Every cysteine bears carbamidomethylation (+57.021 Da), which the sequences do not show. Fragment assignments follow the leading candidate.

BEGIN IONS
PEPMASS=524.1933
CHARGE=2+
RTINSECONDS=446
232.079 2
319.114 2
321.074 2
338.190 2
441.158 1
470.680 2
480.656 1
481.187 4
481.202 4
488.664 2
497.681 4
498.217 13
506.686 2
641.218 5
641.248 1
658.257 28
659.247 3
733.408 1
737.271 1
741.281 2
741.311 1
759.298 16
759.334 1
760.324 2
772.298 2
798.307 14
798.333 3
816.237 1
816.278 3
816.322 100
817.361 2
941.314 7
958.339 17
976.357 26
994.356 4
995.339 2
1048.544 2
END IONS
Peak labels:
232.079 → b2
321.074 → int CC
338.190 → y2
481.187 → y3-17
498.217 → y3
641.218 → y4-17
658.257 → y4
741.281 → y5-18
759.298 → y5
798.307 → y6-18
816.322 → y6
958.339 → y7-18
976.357 → y7
Sequence: ACGTCCYR
Assignment confidence: 99%
Modified residues: only the fixed ones | Theoretical neutral mass: 1046.3732 Da | Mass error: -1.1 ppm | Cleavages seen: 6 of 7 | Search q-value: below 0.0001 | Order not fixed by the main ion series: Y7-R8

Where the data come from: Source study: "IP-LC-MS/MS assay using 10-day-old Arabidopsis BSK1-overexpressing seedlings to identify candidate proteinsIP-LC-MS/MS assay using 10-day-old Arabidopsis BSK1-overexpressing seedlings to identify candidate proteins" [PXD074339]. Taxonomy: Arabidopsis thaliana. Sample conditions: material: seedlings; time: 10 days; extract: anti-GFP immunoprecipitation. Proteins were cut into peptides with trypsin. The mass spectrometer used was timsTOF Pro, with CID as the fragmentation method.